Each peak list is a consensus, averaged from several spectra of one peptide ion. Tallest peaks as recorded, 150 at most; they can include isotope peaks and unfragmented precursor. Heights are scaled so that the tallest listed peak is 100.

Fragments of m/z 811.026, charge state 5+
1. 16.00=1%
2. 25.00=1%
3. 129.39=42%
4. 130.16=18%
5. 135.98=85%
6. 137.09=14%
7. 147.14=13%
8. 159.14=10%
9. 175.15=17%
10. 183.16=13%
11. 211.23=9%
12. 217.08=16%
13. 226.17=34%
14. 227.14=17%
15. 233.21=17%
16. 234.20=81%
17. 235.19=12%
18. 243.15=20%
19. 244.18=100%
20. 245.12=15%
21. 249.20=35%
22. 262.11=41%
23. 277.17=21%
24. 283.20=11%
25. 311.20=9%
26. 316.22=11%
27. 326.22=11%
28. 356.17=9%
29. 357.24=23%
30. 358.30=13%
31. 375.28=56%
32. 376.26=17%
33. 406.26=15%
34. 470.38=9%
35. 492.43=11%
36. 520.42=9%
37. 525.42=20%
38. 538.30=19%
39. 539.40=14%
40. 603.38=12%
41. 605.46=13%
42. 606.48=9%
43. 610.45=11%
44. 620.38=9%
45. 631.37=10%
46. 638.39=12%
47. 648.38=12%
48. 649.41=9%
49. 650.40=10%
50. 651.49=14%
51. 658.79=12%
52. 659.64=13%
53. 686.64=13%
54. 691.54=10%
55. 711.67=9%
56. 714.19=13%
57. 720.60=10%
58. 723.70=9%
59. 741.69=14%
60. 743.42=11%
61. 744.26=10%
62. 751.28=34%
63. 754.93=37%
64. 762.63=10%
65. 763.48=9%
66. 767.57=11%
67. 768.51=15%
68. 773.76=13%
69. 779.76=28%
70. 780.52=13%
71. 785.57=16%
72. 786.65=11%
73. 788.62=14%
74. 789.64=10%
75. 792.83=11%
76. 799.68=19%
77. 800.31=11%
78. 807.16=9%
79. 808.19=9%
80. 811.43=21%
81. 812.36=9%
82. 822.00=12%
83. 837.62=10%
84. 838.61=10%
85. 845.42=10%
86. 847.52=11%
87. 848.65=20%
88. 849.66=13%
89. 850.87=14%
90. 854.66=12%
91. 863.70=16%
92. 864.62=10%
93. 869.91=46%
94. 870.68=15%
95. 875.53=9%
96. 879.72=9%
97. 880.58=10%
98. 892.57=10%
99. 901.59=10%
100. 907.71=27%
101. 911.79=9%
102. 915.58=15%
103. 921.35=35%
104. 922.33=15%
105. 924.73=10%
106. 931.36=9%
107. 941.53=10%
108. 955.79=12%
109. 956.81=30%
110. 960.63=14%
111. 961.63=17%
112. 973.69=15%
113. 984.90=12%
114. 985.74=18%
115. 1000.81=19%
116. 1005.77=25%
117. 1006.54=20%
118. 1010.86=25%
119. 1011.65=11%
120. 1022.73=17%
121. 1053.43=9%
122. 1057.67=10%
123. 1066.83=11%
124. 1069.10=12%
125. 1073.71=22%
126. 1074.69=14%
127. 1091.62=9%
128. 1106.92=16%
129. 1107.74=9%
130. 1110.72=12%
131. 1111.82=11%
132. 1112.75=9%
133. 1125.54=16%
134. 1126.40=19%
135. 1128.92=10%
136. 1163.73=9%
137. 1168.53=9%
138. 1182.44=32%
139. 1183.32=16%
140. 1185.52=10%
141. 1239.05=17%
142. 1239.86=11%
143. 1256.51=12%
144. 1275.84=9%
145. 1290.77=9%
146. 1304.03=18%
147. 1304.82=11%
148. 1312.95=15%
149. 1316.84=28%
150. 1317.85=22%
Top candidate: NFIYIENQYFLGSSYGWKPEGIKPEEIGALHLIPK (high)
Mods: none; Share of listed intensity explained: 27%; Bond coverage: 13 of 34
Interpreted peaks: 135.98 = imm(Y), 147.14 = y1, 159.14 = imm(W), 226.17 = y2-H2O, 234.20 = a2, 244.18 = y2, 262.11 = b2, 357.24 = y3, 375.28 = b3, 376.26 = b3 isotope, 470.38 = y4, 538.30 = b4, 869.91 = y24³⁺, 921.35 = y17²⁺, 961.63 = y9, 1106.92 = y20²⁺, 1168.53 = b9-NH3, 1185.52 = b9, 1316.84 = y12, 1317.85 = y12 isotope

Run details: Species: Zea mays. Tandem mass spectra were obtained by HCD. Fragment tolerance: 0.5 m/z.